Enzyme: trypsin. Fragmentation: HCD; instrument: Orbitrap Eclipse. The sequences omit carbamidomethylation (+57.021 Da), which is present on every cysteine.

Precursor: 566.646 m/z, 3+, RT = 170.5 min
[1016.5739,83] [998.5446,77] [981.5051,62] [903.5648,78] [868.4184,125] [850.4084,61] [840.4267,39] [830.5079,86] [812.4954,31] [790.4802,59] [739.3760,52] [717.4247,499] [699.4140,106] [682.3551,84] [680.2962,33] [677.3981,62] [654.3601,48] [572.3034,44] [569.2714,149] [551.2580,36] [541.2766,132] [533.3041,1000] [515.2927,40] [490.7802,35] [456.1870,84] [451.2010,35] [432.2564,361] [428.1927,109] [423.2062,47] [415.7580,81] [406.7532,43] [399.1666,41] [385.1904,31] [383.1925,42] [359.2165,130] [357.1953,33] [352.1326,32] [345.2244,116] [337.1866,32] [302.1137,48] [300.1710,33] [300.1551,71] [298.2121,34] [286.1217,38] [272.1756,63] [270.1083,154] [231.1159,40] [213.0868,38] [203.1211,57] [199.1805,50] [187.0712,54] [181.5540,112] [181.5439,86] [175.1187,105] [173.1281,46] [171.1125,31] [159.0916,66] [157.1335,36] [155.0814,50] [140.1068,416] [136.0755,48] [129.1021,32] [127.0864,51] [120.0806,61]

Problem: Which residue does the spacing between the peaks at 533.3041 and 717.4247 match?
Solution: The distance between the peaks is 184.1206, which fits the residue mass of lysine (K) with propionylation, 184.1212.

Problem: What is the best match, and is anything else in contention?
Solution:
1. GPDWILGEIK(prop)TSGLR [0.90]

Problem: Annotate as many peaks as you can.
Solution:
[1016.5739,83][y9] [998.5446,77][n/a] [981.5051,62][b9] [903.5648,78][n/a] [868.4184,125][b8] [850.4084,61][b8-H2O] [840.4267,39][a8] [830.5079,86][y7] [812.4954,31][y7-H2O] [790.4802,59][n/a] [739.3760,52][b7] [717.4247,499][y6] [699.4140,106][y6-H2O] [682.3551,84][b6] [680.2962,33][n/a] [677.3981,62][n/a] [654.3601,48][a6] [572.3034,44][n/a] [569.2714,149][b5] [551.2580,36][b5-H2O] [541.2766,132][a5] [533.3041,1000][y5] [515.2927,40][y5-H2O] [490.7802,35][n/a] [456.1870,84][b4] [451.2010,35][n/a] [432.2564,361][y4] [428.1927,109][a4] [423.2062,47][n/a] [415.7580,81][y7++] [406.7532,43][y7-H2O++] [399.1666,41][int(PDW)] [385.1904,31][n/a] [383.1925,42][n/a] [359.2165,130][y6++] [357.1953,33][n/a] [352.1326,32][n/a] [345.2244,116][y3] [337.1866,32][n/a] [302.1137,48][int(DW)] [300.1710,33][int(WI)] [300.1551,71][int(LGE)] [298.2121,34][int(IK(prop))] [286.1217,38][n/a] [272.1756,63][int(WI-CO)] [270.1083,154][b3] [231.1159,40][n/a] [213.0868,38][int(PD)] [203.1211,57][n/a] [199.1805,50][n/a] [187.0712,54][int(GE)] [181.5540,112][n/a] [181.5439,86][n/a] [175.1187,105][y1] [173.1281,46][n/a] [171.1125,31][int(LG)] [159.0916,66][imm W] [157.1335,36][n/a] [155.0814,50][b2] [140.1068,416][n/a] [136.0755,48][n/a] [129.1021,32][n/a] [127.0864,51][a2] [120.0806,61][n/a]

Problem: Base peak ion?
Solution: The ion at m/z 533.3041 is y5, corresponding to the last 5 residues (TSGLR), charge 1+.

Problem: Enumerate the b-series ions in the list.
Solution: b2, b3, b4, b5, b6, b7, b8 and b9.

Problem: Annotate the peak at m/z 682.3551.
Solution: The ion at m/z 682.3551 is b6, corresponding to the first 6 residues (GPDWIL), charge 1+.